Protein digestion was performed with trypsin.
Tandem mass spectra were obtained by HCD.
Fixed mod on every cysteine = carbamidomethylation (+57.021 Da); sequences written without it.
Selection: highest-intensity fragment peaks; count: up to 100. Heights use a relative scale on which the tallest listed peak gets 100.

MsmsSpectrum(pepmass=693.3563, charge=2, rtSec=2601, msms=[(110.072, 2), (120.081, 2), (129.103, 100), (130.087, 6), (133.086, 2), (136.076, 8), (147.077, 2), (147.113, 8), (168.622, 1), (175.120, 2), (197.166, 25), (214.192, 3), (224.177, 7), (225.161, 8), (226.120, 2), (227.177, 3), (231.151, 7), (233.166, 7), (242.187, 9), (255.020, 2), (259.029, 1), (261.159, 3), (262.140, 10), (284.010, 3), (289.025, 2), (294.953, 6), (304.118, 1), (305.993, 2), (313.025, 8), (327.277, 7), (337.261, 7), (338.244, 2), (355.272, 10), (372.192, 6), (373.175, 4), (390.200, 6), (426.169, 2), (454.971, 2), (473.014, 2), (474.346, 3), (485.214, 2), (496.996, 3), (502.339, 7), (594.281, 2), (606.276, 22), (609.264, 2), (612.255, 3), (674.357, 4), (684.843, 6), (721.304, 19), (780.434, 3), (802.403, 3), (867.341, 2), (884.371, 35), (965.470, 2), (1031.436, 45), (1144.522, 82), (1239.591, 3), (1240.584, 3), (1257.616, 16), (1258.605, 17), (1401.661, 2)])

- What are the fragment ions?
  147.11 [y1 +K] | 262.14 [y2 +D] | 390.20 [y3 +Q] | 606.28 [y5 +SE] | 721.30 [y6 +D] | 884.37 [y7 +Y] | 1031.44 [y8 +F] | 1144.52 [y9 +L] | 1257.62 [y10 +I] | 242.19 [b2 +KI] | 355.27 [b3 +L] | 502.34 [b4 +F] | 780.43 [b6 +YD] | 1239.59 [b10] | 129.10 [y1-H2O] | 130.09 [y1-NH3] | 372.19 [y3-H2O] | 373.18 [y3-NH3] | 867.34 [y7-NH3] | 1240.58 [y10-NH3] | 224.18 [b2-H2O] | 225.16 [b2-NH3] | 337.26 [b3-H2O] | 338.24 [b3-NH3] | 214.19 [a2] | 327.28 [a3] | 474.35 [a4] | 684.84 [parent-NH3++] | 227.18 [IL internal] | 233.17 [LF-CO internal] | 261.16 [LF internal] | 426.17 [FYD internal] | 120.08 [imm(F)] | 136.08 [imm(Y)]

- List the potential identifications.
  KILFYDSEQDK
Confidence: firm

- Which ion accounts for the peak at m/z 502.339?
  At m/z 502.339: b4, corresponding to the first 4 residues (KILF), charge 1+.

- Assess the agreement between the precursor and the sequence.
  We calculate m/z 693.3510, so the error is +7.6 ppm.

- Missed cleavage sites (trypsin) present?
  1, C-terminal to K1.